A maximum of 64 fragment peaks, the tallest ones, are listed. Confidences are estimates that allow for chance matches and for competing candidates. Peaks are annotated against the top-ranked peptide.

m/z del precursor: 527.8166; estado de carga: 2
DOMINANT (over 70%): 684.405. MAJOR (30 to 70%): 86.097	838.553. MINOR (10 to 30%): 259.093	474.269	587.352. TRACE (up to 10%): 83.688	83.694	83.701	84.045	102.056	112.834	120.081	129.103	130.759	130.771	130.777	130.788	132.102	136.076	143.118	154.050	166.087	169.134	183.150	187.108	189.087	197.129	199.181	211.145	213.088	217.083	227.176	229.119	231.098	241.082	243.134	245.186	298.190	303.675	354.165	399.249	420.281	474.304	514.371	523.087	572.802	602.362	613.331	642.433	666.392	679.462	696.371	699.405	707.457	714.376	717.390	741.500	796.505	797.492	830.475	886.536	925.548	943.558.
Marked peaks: 132.102 y1 +I, 245.186 y2 +L, 514.371 y4 +RI, 642.433 y5 +Q, 741.500 y6 +V, 838.553 y7 +P, 217.083 b2 +SE, 227.176 y2-H2O, 189.087 a2, 707.457 internal-PVQRIL, 84.045 imm E-H2O, 86.097 imm L/I, 102.056 imm E
Putative peptide: SEPVQRILI
P(correct): 0.99
Next best: nothing close
PTMs: none; Formula: C47H83N13O14; Calculated monoisotopic mass: 1053.6182 Da; Precursor error: +0.4 ppm; Share of listed intensity explained: 26%; Cleavages seen: 6 of 8; Organism: Homo sapiens; Observed mass: 1053.619 Da

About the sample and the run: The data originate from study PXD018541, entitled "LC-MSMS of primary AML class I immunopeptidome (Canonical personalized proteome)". Organism of origin: Homo sapiens. Take into account that no protease digestion was applied to these peptides. Which instrument? Q Exactive HF.